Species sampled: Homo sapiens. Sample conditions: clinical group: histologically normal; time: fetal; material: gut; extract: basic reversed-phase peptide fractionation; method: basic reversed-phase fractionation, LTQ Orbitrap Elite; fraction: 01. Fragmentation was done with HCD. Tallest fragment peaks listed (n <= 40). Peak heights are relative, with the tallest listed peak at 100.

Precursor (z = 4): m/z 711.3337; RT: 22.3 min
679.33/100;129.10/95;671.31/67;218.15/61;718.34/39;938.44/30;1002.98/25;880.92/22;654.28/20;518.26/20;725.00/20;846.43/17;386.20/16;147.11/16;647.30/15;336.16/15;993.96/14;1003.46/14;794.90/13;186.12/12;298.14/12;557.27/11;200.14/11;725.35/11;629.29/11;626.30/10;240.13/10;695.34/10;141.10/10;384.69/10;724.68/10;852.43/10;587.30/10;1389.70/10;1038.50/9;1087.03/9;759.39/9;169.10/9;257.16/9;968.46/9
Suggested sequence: AGKEGNNPAENGDAKTDQAQKAEGAGDAK
Match confidence: almost certain, 99%
Modified residues: none
Molecular formula: C113H184N38O48
Calculated monoisotopic mass: 2841.3125 Da
Matched intensity: 81%
From protein: Non-histone chromosomal protein HMG-17 (HMGN2, P05204)
Position in protein: 62-90
Taxon: Homo sapiens
Fragment ions:
m/z 147.11: y1
m/z 218.15: y2
m/z 518.26: y6
m/z 647.30: y7
m/z 718.34: y8
m/z 846.43: y9
m/z 587.30: y12++
m/z 695.34: y14++
m/z 759.39: y15++
m/z 794.90: y16++
m/z 880.92: y18++
m/z 724.68: y22+++
m/z 679.33: y27++++
m/z 257.16: b3
m/z 386.20: b4
m/z 557.27: b6
m/z 671.31: b7
m/z 336.16: b7++
m/z 384.69: b8++
m/z 129.10: y1-H2O
m/z 200.14: y2-H2O
m/z 629.29: y7-H2O
m/z 993.96: y20-NH3++
m/z 240.13: b3-NH3
m/z 654.28: b7-NH3
m/z 141.10: int PA-CO
m/z 169.10: int PA
m/z 186.12: int GK
m/z 298.14: int PAE